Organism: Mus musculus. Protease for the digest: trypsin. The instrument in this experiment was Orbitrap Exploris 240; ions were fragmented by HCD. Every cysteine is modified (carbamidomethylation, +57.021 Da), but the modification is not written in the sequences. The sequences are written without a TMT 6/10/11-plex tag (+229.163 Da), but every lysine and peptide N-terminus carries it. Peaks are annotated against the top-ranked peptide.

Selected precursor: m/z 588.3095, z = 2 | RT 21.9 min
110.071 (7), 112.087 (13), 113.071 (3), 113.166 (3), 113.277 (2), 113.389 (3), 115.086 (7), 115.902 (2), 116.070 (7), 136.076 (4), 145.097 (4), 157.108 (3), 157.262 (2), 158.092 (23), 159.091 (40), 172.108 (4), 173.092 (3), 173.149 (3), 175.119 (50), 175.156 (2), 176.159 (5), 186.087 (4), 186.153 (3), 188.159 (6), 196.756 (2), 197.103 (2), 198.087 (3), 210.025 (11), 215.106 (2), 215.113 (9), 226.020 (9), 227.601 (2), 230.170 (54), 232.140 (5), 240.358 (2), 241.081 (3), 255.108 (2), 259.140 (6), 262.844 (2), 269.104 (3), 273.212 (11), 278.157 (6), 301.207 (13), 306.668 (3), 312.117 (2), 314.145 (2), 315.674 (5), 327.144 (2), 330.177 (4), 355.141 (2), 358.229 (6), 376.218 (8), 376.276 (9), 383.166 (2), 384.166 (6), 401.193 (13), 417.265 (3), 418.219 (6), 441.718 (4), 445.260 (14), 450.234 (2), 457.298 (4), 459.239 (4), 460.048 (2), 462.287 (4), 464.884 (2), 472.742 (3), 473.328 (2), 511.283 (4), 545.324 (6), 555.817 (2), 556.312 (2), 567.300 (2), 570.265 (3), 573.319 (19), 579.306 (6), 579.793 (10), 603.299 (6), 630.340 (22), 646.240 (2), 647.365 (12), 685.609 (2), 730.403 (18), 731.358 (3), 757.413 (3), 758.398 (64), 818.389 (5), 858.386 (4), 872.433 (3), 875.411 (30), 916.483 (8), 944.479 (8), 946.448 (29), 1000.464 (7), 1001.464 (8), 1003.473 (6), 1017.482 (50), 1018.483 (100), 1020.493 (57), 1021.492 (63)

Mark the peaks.
175.119 y1 +R, 232.140 y2 +G, 418.219 y3 +W, 603.299 y5 +GQ, 731.358 y6 +Q, 818.389 y7 +S, 875.411 y8 +G, 301.207 b1 +A, 358.229 b2 +G, 445.260 b3 +S, 573.319 b4 +Q, 630.340 b5 +G, 758.398 b6 +Q, 944.479 b7 +W, 157.108 y1-H2O, 158.092 y1-NH3, 215.113 y2-NH3, 401.193 y3-NH3, 858.386 y8-NH3, 273.212 a1, 417.265 a3, 545.324 a4, 730.403 a6, 916.483 a7, 579.306 prec-H2O++, 579.793 prec-NH3++, 314.145 int QGQ, 112.087 immonium R-NH3, 159.091 immonium W, 230.170 tag ion

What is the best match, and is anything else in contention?
AGSQGQWGR - 99%

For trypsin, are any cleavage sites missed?
The peptide contains none.

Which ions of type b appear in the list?
b1, b2, b3, b4, b5, b6 and b7.

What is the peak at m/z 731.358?
At m/z 731.358: y6, corresponding to the last 6 residues (QGQWGR), charge 1+.